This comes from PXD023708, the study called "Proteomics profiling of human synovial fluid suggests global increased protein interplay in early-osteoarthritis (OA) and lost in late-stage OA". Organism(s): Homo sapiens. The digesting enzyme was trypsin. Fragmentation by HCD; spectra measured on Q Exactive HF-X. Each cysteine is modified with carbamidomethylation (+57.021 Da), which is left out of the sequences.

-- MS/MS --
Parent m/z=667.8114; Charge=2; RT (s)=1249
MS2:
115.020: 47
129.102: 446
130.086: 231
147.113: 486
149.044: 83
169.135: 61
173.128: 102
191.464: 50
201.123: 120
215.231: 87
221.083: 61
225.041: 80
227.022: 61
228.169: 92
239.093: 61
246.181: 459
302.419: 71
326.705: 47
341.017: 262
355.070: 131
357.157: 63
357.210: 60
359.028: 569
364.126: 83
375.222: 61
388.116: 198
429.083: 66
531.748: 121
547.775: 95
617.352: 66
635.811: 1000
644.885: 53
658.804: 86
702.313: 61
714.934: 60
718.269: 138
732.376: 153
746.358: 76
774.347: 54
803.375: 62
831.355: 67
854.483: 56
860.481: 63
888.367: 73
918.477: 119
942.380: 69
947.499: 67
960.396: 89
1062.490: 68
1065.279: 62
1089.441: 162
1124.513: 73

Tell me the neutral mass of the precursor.
Multiplying (m/z − 1.00728) by 2 gives a neutral mass of 1333.608 Da.

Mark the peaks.
y_1-H2O	129.102
y_1-NH3	130.086
y_1	147.113
y_2-H2O	228.169
y_2	246.181
y_3-H2O	357.210
y_3	375.222
b_3	388.116
y_9(2+)	547.775
y_5	617.352
parent-CH4SO(2+)	635.811
parent-H2O(2+)	658.804
b_6	718.269
y_6	732.376
b_7	831.355
y_7	860.481
b_8-H2O	942.380
y_8	947.499
b_8	960.396
b_9	1089.441
b_10-CH4SO	1124.513

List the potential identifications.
{"(-17.03)-QEM(+15.99)SKDLEEVK": 0.99}

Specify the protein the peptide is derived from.
Apolipoprotein A-I (APOA1, P02647), residues 108 to 118.

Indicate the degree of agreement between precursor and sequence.
The computed m/z is 667.8109; the error is therefore +0.8 ppm.

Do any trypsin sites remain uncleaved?
Missed cleavages: 1; C-terminal to K5.

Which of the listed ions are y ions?
y1, y2, y3, y5, y6, y7, y8 and y9.